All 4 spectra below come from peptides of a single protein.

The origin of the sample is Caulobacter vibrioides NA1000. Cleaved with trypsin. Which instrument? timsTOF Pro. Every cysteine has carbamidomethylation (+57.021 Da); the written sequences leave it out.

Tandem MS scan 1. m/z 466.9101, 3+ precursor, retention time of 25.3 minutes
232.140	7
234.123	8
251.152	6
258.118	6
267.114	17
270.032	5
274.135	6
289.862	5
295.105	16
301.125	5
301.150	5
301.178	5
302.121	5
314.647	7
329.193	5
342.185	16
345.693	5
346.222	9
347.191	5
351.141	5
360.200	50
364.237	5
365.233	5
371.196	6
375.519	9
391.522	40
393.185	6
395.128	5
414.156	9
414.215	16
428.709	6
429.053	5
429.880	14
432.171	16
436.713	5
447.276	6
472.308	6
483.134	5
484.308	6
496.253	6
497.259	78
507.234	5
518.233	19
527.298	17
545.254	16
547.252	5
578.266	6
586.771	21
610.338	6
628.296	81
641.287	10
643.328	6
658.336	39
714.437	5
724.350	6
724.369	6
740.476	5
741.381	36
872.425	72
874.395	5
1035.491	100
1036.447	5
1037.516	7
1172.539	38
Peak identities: {"y2 +GR": 232.14, "y3 +Q": 360.20, "y4 +H": 497.26, "y5 +M": 628.30, "y5^2+": 314.65, "y6 +I": 741.38, "y6^2+": 371.20, "y7 +M": 872.43, "y7^2+": 436.71, "y8 +Y": 1035.49, "y9 +H": 1172.54, "y9^2+": 586.77, "y9^3+": 391.52, "y10^2+ +L": 643.33, "b3 +LLH": 364.24, "b4 +Y": 527.30, "b5 +M": 658.34, "y6-NH3": 724.35, "y9-NH3^2+": 578.27, "b3-H2O": 346.22, "internal LH": 251.15, "internal LHY": 414.22, "internal HYM": 432.17, "internal LHYM": 545.25}
Peptide matches:
* LLHYMIMHQGR, very high, 99%

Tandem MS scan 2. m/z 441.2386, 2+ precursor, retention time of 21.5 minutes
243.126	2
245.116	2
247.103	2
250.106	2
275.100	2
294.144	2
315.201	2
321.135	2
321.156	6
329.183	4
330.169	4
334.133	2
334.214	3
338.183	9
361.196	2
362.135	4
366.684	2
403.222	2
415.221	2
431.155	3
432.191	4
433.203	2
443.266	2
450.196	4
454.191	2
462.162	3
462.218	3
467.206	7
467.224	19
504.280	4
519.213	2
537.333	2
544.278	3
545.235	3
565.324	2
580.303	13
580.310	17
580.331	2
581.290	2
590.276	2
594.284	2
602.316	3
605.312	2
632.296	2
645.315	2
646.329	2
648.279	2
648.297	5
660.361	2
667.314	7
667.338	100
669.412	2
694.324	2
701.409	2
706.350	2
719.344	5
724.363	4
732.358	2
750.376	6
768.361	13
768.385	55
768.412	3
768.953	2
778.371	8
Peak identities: {"y2 +YR": 338.18, "y3 +E": 467.22, "y4 +L": 580.31, "y5 +S": 667.34, "y6 +T": 768.39, "y2-NH3": 321.16, "y3-NH3": 450.20, "y6-H2O": 750.38}
Peptide matches:
* LTSLEYR, very high, 99%

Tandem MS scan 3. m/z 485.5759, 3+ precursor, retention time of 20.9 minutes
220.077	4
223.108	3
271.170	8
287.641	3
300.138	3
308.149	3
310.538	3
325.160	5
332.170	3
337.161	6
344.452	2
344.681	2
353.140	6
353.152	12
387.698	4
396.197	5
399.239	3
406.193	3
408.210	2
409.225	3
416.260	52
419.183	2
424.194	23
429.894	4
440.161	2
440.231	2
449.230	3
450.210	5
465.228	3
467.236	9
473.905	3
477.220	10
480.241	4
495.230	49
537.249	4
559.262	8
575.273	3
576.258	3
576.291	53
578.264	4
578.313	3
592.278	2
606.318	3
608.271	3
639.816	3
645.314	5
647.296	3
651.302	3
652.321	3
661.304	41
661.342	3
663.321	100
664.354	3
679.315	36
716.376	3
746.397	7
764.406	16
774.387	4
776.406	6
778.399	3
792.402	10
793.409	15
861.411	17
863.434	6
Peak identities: {"y4": 416.26, "y5 +C": 576.29, "y6 +S": 663.32, "y6^2+": 332.17, "y7 +L": 776.41, "y8 +S": 863.43, "b4": 353.15, "b5 +A": 424.19, "b6 +A": 495.23, "b7 +P": 592.28, "b8 +S": 679.32, "b9 +L": 792.40, "y4-NH3": 399.24, "y5-NH3": 559.26, "y6-H2O": 645.31, "y13-H2O^2+": 639.82, "b6-H2O": 477.22, "b7-H2O^2+": 287.64, "b8-H2O": 661.30, "b9-H2O": 774.39, "b9-H2O^2+": 387.70, "b10-H2O": 861.41, "a4": 325.16, "a5": 396.20, "a6": 467.24, "a9": 764.41, "internal AGHA": 337.16}
Peptide matches:
* SAGHAAPSLSCGALR, very high, 99%

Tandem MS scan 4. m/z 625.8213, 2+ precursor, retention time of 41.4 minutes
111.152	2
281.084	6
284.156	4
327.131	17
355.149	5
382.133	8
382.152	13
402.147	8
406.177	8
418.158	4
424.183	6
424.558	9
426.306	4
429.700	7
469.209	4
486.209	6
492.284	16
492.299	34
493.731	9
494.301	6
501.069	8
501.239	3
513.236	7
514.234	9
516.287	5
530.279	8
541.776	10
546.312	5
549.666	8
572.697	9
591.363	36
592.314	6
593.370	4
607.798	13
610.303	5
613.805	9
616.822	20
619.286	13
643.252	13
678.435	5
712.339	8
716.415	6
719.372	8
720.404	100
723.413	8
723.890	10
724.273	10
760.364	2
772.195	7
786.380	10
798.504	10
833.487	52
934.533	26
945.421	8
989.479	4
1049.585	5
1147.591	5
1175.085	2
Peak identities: {"y4": 492.30, "y5 +V": 591.36, "y6 +E": 720.40, "y7 +I": 833.49, "y8 +T": 934.53, "b4": 418.16, "y9-NH3^2+": 516.29, "b5-H2O": 513.24, "b6-NH3": 643.25, "precursor-H2O^2+": 616.82}
Peptide matches:
* DSNTIEVFIGR, very high, 99%

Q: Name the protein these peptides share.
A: Two-component response regulator (CCNA_02854, A0A0H3CBM5).

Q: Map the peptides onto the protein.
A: SAGHAAPSLSCGALR (119-133), LTSLEYR (150-156), LLHYMIMHQGR (157-167), DSNTIEVFIGR (186-196).

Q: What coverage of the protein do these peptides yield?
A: 44 of the 225 residues, or 20%.